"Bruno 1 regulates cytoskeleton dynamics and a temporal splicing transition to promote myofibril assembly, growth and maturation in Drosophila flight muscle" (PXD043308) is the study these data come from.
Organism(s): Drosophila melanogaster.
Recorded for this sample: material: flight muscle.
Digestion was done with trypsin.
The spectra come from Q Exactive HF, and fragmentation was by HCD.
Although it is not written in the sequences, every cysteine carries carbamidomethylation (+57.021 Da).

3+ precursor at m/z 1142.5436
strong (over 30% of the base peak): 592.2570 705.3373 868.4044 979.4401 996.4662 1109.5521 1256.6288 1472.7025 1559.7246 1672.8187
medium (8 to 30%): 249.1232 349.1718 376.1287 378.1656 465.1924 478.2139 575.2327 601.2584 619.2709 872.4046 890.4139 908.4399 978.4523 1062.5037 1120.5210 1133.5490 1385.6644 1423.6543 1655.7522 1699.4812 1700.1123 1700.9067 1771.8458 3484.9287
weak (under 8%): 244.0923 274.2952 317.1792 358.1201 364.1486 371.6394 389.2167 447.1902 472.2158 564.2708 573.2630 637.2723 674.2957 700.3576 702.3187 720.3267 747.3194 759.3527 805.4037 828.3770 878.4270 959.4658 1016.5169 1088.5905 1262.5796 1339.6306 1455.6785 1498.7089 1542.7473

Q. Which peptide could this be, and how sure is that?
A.
1) TFESTATGLTAAQCSQVLSSEFLQYLNEDSK [0.99]

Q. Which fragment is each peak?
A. 868.4044 (y7), 592.2570 (y5), 1559.7246 (y13), 705.3373 (y6), 1672.8187 (y14), 1109.5521 (y9), 1256.6288 (y10), 979.4401 (y8-NH3), 1472.7025 (y12), 996.4662 (y8), 349.1718 (y3), 249.1232 (b2), 1655.7522 (y14-NH3), 890.4139 (b9-H2O), 478.2139 (y4), 575.2327 (y5-NH3), 908.4399 (b9), 376.1287 (QCS internal), 619.2709 (b6-H2O), 465.1924 (b4), 1062.5037 (b11-H2O), 1771.8458 (y15), 378.1656 (b3), 1385.6644 (y11), 978.4523 (y8-H2O), 1133.5490 (b12-H2O), 1455.6785 (y12-NH3), 637.2723 (b6), 1262.5796 (b13-NH3), 720.3267 (b7-H2O), 364.1486 (FES internal), 389.2167 (FLQ internal), 244.0923 (NE internal), 447.1902 (b4-H2O), 358.1201 (QCS-H2O internal)

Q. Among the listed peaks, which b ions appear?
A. b2, b3, b4, b6 and b9.

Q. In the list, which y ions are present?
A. y3, y4, y5, y6, y7, y8, y9, y10, y11, y12, y13, y14 and y15.

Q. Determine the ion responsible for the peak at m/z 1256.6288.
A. m/z 1256.6288 is assigned as y10, that is, the last 10 residues (FLQYLNEDSK), charge 1+.

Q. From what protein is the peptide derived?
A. Mitochondrial nucleoid factor 1 (Dmel\CG46459, A0A6H2EGA2), residues 71 to 101.